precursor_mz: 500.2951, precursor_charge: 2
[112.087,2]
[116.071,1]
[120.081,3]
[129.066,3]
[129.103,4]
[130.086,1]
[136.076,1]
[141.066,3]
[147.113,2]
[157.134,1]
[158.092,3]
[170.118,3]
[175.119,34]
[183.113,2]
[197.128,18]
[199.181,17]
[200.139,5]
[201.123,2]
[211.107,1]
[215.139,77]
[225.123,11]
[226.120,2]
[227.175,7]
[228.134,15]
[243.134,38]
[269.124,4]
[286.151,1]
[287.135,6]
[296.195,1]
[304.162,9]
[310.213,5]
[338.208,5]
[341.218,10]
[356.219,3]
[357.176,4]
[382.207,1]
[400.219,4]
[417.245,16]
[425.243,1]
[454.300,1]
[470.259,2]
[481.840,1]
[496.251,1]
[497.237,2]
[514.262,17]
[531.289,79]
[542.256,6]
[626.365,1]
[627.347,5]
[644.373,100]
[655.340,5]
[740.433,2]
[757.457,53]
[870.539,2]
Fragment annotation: 175.119 is y1, 304.162 is y2, 417.245 is y3, 531.289 is y4, 644.373 is y5, 757.457 is y6, 870.539 is y7, 243.134 is b2, 356.219 is b3, 158.092 is y1-NH3, 286.151 is y2-H2O, 287.135 is y2-NH3, 400.219 is y3-NH3, 514.262 is y4-NH3, 626.365 is y5-H2O, 627.347 is y5-NH3, 740.433 is y6-NH3, 225.123 is b2-H2O, 338.208 is b3-H2O, 215.139 is a2, 199.181 is int(LI-CO), 200.139 is int(IN-CO), 227.175 is int(LI), 228.134 is int(IN), 341.218 is int(IIN), 357.176 is int(NLE), 454.300 is int(LIIN), 470.259 is int(INLE), 112.087 is immonium R-NH3
Sequence: ELIINLER
Confidence in the match: confident
PTMs: none
Mass error: -0.4 ppm
Explained intensity: 88%
Stretches of unproven order: none

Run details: Recorded for this sample: run type: standard. Spectra were acquired by HCD fragmentation. The sample consists of synthetic peptides.